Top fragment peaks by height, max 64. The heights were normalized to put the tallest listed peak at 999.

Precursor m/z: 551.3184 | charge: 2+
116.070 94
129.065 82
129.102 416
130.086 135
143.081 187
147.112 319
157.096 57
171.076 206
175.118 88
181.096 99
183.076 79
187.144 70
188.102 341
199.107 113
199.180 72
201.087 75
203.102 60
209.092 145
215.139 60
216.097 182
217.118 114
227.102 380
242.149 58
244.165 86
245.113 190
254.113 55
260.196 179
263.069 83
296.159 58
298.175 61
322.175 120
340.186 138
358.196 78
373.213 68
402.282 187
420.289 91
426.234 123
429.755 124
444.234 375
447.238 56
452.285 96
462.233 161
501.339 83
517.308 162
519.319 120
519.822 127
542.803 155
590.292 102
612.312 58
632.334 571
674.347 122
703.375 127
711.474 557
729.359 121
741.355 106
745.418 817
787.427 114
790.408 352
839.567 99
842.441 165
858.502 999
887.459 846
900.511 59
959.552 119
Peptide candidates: {"M[+15.9949]DKPLAGILK": 0.99}
PTMs: oxidation on M1 | Formula: C49H88N12O14S | Theoretical neutral mass: 1100.6264 Da | Precursor error: -3.7 ppm | Matched intensity: 23% | Source protein: AsmA family protein (Fjoh_1716, A5FJ68) | Residues: 406-415 | Taxon: Flavobacterium johnsoniae
Matched peaks:
m/z 711.474: y7
m/z 129.102: y1-H2O
m/z 147.112: y1
m/z 260.196: y2
m/z 842.441: b8
m/z 542.803: precursor-NH3^2+
m/z 130.086: y1-NH3
m/z 519.822: precursor-CH4SO^2+ 13C
m/z 729.359: b7
m/z 519.319: precursor-CH4SO^2+
m/z 839.567: y8
m/z 420.289: y8^2+
m/z 263.069: b2
m/z 501.339: y5

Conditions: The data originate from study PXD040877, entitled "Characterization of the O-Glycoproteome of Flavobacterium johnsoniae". Taxonomy: Flavobacterium johnsoniae UW101. The sample: strain: UW101; extract: SDS-PAGE gel bands, trypsin digest. The digest was prepared with trypsin. The instrument in this experiment was Orbitrap Fusion Lumos.